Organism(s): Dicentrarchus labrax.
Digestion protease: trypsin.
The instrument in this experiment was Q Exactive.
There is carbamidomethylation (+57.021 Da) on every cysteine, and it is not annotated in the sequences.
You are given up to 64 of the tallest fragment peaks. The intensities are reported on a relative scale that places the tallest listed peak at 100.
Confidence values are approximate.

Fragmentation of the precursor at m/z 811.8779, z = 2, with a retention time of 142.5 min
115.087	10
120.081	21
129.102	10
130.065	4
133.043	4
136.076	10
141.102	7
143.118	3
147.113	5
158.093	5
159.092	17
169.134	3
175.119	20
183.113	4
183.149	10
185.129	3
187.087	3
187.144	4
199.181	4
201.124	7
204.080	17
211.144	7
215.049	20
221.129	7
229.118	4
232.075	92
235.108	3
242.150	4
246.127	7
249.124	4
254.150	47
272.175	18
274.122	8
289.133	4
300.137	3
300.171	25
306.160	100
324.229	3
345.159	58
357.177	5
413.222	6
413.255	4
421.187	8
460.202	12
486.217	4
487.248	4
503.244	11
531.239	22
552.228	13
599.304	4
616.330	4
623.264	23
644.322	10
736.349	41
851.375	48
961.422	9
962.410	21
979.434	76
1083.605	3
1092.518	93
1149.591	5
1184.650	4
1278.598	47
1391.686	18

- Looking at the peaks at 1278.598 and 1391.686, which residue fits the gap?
  They sit 113.088 apart, and that matches leucine or isoleucine (L/I) (residue mass 113.084).

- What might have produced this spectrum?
  ACLWLQDLAMDMR (secure)

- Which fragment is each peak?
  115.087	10 none
120.081	21 none
129.102	10 none
130.065	4 none
133.043	4 imm C(cam)
136.076	10 none
141.102	7 none
143.118	3 none
147.113	5 none
158.093	5 y1-NH3
159.092	17 imm W
169.134	3 none
175.119	20 y1
183.113	4 none
183.149	10 none
185.129	3 internal LA
187.087	3 none
187.144	4 none
199.181	4 none
201.124	7 internal DL-CO
204.080	17 a2
211.144	7 none
215.049	20 none
221.129	7 none
229.118	4 internal DL
232.075	92 b2
235.108	3 none
242.150	4 internal LQ
246.127	7 internal CL-CO
249.124	4 none
254.150	47 none
272.175	18 internal LW-CO
274.122	8 internal CL
289.133	4 y2-NH3
300.137	3 none
300.171	25 internal LW
306.160	100 y2
324.229	3 none
345.159	58 b3
357.177	5 internal LQD
413.222	6 none
413.255	4 internal LWL
421.187	8 y3
460.202	12 internal CLW
486.217	4 none
487.248	4 none
503.244	11 a4
531.239	22 b4
552.228	13 y4
599.304	4 none
616.330	4 a5
623.264	23 y5
644.322	10 b5
736.349	41 y6
851.375	48 y7
961.422	9 y8-H2O
962.410	21 y8-NH3
979.434	76 y8
1083.605	3 none
1092.518	93 y9
1149.591	5 none
1184.650	4 none
1278.598	47 y10
1391.686	18 y11

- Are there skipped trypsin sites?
  Missed cleavages: none.

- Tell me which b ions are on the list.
  b2, b3, b4 and b5.

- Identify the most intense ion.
  You are looking at y2 at m/z 306.160, which corresponds to the last 2 residues (MR), charge 1+.